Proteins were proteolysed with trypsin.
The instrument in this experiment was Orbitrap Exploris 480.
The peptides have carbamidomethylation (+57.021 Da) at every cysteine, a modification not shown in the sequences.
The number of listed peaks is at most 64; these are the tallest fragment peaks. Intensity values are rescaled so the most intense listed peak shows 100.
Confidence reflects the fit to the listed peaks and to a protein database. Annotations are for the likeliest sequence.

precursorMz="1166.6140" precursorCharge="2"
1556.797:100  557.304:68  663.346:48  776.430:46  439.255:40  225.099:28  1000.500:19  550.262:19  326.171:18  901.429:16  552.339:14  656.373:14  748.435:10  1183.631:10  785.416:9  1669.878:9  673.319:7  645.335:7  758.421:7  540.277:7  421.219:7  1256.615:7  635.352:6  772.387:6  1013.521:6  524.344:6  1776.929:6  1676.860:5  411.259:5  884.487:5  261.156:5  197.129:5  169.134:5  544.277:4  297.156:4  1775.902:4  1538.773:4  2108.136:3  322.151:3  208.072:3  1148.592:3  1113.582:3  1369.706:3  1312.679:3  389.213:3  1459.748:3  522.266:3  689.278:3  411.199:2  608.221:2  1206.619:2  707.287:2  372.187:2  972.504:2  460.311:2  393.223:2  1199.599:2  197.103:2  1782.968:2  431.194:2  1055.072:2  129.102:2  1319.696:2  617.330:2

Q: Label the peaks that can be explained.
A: 1556.80 y14 | 557.30 y5 | 663.35 b6 | 776.43 b7 | 439.26 PVEL internal | 225.10 b2 | 550.26 b5 | 326.17 PVE internal | 552.34 PVELI internal | 656.37 y6 | 748.44 a7 | 1183.63 y11 | 785.42 y7 | 1669.88 y15 | 673.32 PFEGIE internal | 645.34 b6-H2O | 758.42 b7-H2O | 540.28 y5-NH3 | 421.22 b4 | 635.35 a6 | 1013.52 y9 | 1676.86 b15 | 884.49 y8 | 261.16 y2 | 197.13 PV internal | 169.13 PV-CO internal | 544.28 PFEGI internal | 297.16 PAQ internal | 1538.77 y14-H2O | 2108.14 y19 | 322.15 b3 | 1312.68 y12 | 389.21 y3 | 1459.75 y13 | 522.27 a5 | 411.20 PAQN internal | 1206.62 b11 | 372.19 y3-NH3 | 972.50 b18²⁺ | 393.22 a4 | 197.10 a2 | 1782.97 y16 | 431.19 PFEG internal | 129.10 y1-H2O | 1319.70 b12

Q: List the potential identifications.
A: SHPVELIPFEGIEVEVPAQNK
Confidence: 99%
Competing matches: none

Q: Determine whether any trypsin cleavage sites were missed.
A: No.